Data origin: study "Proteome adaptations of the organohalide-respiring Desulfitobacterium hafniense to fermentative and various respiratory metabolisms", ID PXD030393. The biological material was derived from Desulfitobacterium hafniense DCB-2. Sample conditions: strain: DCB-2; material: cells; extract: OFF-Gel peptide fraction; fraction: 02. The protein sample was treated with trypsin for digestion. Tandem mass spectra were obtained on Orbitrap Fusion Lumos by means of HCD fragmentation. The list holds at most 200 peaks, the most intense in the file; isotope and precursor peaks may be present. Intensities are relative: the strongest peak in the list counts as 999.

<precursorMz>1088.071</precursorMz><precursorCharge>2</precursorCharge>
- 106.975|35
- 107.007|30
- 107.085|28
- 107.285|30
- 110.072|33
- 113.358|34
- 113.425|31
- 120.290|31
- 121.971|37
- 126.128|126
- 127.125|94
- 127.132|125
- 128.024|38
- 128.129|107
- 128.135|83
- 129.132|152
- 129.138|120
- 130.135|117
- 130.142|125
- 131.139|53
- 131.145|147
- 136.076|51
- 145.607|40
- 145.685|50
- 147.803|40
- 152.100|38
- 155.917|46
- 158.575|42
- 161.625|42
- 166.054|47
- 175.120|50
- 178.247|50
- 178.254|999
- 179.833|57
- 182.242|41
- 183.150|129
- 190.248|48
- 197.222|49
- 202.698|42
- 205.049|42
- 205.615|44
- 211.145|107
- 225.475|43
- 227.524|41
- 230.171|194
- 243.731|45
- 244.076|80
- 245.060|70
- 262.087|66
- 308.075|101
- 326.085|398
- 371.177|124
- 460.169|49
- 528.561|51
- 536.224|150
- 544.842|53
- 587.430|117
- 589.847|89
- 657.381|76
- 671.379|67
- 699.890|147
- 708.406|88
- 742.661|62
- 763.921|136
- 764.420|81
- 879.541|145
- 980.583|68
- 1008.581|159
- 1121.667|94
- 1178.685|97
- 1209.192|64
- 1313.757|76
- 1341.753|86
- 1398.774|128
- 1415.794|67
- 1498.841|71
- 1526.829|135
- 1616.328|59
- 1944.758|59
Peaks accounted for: {"126.128": "reporter", "127.125": "reporter", "127.132": "reporter", "128.129": "reporter", "128.135": "reporter", "129.132": "reporter", "129.138": "reporter", "130.135": "reporter", "130.142": "reporter", "131.139": "reporter", "131.145": "reporter", "136.076": "imm Y", "166.054": "y(1)+", "230.171": "intact tag", "262.087": "y(2)-CH4SO+", "308.075": "y(2)-H2O+", "326.085": "y(2)+", "371.177": "int. PIC[+57.0215]", "536.224": "y(4)+", "587.430": "b(1)+", "671.379": "b(7)++", "699.890": "b(8)++", "763.921": "b(9)++", "764.420": "b(9)++ M+1", "879.541": "b(3)+", "980.583": "a(4)+", "1008.581": "b(4)+", "1121.667": "b(5)+", "1178.685": "b(6)+", "1313.757": "a(7)+", "1341.753": "b(7)+", "1398.774": "b(8)+", "1498.841": "a(9)+", "1526.829": "b(9)+"}
What it could be:
1) [+229.1629]-K[+229.1629]YEELGYGQLPIC[+57.0215]M[+15.9949] [firm, 99%]
Modified residues: a TMT 6/10/11-plex tag on the N-terminus, a TMT 6/10/11-plex tag on K1, carbamidomethylation on C13 and oxidation on M14 | Cleavages seen: 11 of 13 | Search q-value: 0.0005 | From protein: Formate--tetrahydrofolate ligase 1 (fhs1, Q251P8) | Residues: 473-486 | Organism: Desulfitobacterium hafniense | Neutral mass: 2174.127 Da | Specificity: one end was not made by the enzyme